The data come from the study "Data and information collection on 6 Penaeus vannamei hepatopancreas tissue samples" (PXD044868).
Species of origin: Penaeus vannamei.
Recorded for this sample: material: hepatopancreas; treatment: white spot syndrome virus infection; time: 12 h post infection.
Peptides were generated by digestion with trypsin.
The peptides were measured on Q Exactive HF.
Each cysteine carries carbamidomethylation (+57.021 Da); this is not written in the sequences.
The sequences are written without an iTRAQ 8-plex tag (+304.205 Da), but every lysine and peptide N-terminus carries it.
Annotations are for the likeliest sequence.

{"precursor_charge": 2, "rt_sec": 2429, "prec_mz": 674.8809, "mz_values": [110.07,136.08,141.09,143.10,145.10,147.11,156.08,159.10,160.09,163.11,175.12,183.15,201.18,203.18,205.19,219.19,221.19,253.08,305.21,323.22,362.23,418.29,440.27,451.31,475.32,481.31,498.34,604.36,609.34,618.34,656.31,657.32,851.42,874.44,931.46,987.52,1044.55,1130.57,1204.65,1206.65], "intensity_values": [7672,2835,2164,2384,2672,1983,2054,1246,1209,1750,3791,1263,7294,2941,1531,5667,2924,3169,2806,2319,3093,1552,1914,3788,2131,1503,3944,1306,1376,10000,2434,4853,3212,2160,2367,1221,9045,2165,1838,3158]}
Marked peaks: 362.23 = b1, 475.32 = b2, 481.31 = y4-NH3, 498.34 = y4, 609.34 = b8++, 851.42 = b5, 874.44 = y7, 987.52 = y8
Best match: GICSEPIRL
Chance of being right: 98%
Could also be: none
Modified residues: only the fixed ones; Calculated mass: 1347.7487 Da; Mass error: -1.1 ppm; Share of listed intensity explained: 15%; Bond coverage: 4 of 8; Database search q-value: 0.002; Source protein: dynamin GTPase (C7M84_010850, A0A423T315); Residues: 453-461; Protein's organism: Penaeus vannamei; Observed mass: 1347.747 Da; Specificity: one end was not made by the enzyme